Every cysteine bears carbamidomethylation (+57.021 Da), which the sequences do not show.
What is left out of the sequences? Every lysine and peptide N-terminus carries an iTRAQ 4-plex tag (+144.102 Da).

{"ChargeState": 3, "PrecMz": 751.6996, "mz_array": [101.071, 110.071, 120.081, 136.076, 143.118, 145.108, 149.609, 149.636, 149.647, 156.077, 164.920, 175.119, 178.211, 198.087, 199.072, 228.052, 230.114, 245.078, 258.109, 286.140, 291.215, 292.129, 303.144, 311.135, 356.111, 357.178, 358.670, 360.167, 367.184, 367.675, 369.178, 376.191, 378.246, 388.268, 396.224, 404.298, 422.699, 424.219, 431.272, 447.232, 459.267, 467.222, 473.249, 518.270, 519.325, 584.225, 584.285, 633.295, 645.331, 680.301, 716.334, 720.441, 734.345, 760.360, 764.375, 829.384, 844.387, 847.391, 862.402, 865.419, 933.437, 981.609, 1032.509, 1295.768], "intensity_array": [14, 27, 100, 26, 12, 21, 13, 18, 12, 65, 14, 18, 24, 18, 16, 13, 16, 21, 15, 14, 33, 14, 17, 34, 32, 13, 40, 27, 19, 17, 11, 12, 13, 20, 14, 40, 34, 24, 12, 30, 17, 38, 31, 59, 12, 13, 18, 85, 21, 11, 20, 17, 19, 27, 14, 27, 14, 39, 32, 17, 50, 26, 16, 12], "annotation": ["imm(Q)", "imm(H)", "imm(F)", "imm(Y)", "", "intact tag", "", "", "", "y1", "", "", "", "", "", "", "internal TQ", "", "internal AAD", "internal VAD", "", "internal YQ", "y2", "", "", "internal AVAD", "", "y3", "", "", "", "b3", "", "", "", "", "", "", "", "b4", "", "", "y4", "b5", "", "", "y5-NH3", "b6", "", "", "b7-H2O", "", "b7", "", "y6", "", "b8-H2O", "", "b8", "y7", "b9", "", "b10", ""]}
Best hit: SGSAADTQAVADAVTYQLGFH
Estimated confidence: very strong
Formula: C95[13C]3H149N26[15N]O34
Calculated monoisotopic mass: 2252.0831 Da
Intensity explained: 50%
Bond coverage: 14 of 20
Protein's organism: Mus musculus
Observed mass: 2252.077 Da
Termini: one end was not made by the enzyme

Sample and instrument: Organism: Mus musculus. Experimental condition: material: sperm; itraq mix: Cmtm4 knockout and wild type. Peptides were produced with trypsin as the protease. MS/MS acquired on Q Exactive.